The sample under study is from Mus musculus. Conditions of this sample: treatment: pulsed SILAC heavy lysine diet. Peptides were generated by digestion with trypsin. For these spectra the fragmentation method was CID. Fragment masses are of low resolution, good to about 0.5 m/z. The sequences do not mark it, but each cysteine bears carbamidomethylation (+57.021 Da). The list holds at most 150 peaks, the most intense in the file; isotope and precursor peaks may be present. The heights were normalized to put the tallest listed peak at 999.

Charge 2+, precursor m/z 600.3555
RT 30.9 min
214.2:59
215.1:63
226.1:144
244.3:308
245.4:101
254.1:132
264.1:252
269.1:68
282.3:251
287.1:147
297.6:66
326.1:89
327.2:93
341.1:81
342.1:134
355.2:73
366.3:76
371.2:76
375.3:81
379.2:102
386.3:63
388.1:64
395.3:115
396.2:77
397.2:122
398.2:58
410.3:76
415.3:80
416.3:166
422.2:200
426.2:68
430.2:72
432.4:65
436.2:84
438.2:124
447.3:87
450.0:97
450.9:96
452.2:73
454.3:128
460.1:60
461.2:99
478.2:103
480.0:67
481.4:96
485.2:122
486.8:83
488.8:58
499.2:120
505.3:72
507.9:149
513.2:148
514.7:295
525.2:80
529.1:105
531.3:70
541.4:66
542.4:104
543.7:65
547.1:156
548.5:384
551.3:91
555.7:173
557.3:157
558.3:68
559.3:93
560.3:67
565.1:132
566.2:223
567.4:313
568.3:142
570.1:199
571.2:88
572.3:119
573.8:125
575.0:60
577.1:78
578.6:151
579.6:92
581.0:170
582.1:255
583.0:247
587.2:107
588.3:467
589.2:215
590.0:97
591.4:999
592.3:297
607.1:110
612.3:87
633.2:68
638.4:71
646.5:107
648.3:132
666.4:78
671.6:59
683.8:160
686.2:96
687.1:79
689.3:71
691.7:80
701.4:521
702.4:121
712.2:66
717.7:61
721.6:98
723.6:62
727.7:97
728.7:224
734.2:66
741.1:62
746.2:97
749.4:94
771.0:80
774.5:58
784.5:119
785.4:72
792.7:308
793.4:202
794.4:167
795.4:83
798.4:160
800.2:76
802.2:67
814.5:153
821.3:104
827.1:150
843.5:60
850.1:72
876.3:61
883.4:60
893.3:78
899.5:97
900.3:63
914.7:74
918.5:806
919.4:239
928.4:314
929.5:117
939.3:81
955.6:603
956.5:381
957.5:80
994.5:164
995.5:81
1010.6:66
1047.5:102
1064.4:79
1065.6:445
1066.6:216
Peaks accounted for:
  282.3 y2
  397.2 y3
  454.3 y4
  567.4 y5
  994.5 y9
  1065.6 y10
  918.5 b9
  1047.5 b10
  591.4 parent-H2O(2+)
  568.3 y5 M+1
  919.4 b9 M+1
  995.5 y9 M+1
  1066.6 y10 M+1
First choice: K[Label:13C(6)]ATVNLLGDEK[Label:13C(6)]
Estimated probability: 0.99
Competing matches: none
Elemental formula: C39[13C]12H90N14O18
Calculated mass: 1198.6960 Da
Precursor error: +0.4 ppm
Share of listed intensity explained: 19%
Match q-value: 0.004
Observed mass: 1198.696 Da